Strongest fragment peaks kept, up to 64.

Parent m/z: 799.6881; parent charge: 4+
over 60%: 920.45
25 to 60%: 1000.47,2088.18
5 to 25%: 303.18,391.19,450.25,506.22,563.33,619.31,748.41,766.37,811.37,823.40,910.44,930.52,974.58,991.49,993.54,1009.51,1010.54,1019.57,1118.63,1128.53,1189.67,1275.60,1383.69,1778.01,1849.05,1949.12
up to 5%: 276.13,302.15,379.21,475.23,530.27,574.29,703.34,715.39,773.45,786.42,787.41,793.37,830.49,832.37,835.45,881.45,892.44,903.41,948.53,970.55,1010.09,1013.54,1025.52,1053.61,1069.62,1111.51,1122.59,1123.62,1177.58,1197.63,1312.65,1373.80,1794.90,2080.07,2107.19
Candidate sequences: {"AAVHALGQSLAVALAPHGIAVASVAPGFIDTDR": "confident"}
PTMs: none
Molecular formula: C143H231N41O42
Explained intensity: 58%
Cleavages seen: 22 of 32
From protein: 3-oxoacyl-[acyl-carrier-protein] reductase FabG (fabG10, A0ABY3Z7M5)
Location: 173-205
Precursor neutral mass: 3194.723 Da
Stretches of unproven order: A1-H4, G7-Q8, L14-A15, P16-I19, T31-R33
Peak assignments:
  302.15 int PGF
  379.21 b(4)
  391.19 y(3)
  450.25 b(5)
  506.22 y(4)
  530.27 int PGFID
  563.33 b(6)
  619.31 y(5)
  748.41 b(8)
  766.37 y(6)
  823.40 y(7)
  835.45 b(9)
  903.41 y(8)-NH3
  920.45 y(8)
  930.52 b(10)-H2O
  948.53 b(10)
  974.58 b(21)²⁺
  991.49 y(9)
  1010.09 b(22)²⁺
  1019.57 b(11)
  1053.61 b(23)²⁺
  1118.63 b(12)
  1177.58 y(11)
  1189.67 b(13)
  1373.80 b(15)
  1778.01 b(19)
  1849.05 b(20)
  2088.18 b(23)-H2O

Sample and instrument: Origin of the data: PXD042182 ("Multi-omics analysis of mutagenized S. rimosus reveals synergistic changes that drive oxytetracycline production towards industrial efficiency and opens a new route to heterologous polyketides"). The analysed material came from Streptomyces rimosus subsp. rimosus. The sample: material: cells. Digestion was done with trypsin. Instrument used: Q Exactive HF. Where isotope peaks gave a fragment's charge, it was converted to its singly charged m/z.